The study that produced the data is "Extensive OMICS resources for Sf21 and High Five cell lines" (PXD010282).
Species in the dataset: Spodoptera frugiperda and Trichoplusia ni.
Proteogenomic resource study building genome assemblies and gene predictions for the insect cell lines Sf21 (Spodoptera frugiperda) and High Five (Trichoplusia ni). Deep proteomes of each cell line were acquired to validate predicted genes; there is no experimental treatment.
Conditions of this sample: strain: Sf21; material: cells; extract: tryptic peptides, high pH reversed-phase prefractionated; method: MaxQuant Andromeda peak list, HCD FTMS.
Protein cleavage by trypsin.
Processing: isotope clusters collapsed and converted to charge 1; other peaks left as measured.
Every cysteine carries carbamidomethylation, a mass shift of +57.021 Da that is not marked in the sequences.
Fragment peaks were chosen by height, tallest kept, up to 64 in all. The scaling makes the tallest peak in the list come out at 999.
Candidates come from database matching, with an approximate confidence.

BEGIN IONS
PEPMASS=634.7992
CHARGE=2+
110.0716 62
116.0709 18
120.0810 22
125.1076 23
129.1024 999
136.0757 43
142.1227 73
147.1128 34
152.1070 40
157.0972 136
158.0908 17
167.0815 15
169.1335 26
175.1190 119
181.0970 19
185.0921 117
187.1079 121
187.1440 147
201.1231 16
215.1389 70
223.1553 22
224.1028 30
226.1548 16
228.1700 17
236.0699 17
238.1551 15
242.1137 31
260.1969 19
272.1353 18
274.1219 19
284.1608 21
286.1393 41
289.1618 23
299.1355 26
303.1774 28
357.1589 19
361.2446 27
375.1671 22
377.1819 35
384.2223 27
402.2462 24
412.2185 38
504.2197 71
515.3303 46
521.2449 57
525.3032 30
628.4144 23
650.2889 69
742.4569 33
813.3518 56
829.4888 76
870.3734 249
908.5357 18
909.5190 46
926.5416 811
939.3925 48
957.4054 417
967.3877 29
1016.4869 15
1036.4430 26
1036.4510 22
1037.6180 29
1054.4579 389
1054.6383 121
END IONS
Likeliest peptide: LTPSGYEW[Dioxidation]GAR
How sure: 90%
Next best: none close
Modifications: dioxidation on W8
Formula: C56H81N15O19
Calculated monoisotopic mass: 1267.5833 Da
Matched intensity: 36%
Cleavages seen: 8 of 10
Stretches of unproven order: L1-T2, G9-A10
Fragment ions:
* 175.1190 = y1 +R
* 303.1774 = y3 +GA
* 521.2449 = y4 +W[Dioxidation]
* 650.2889 = y5 +E
* 813.3518 = y6 +Y
* 870.3734 = y7 +G
* 957.4054 = y8 +S
* 1054.4579 = y9 +P
* 215.1389 = b2 +LT
* 158.0908 = y1-NH3
* 504.2197 = y4-NH3
* 939.3925 = y8-H2O
* 1036.4510 = y9-H2O
* 187.1440 = a2
* 224.1028 = internal PSG-H2O
* 242.1137 = internal PSG
* 286.1393 = internal TPS
* 136.0757 = immonium Y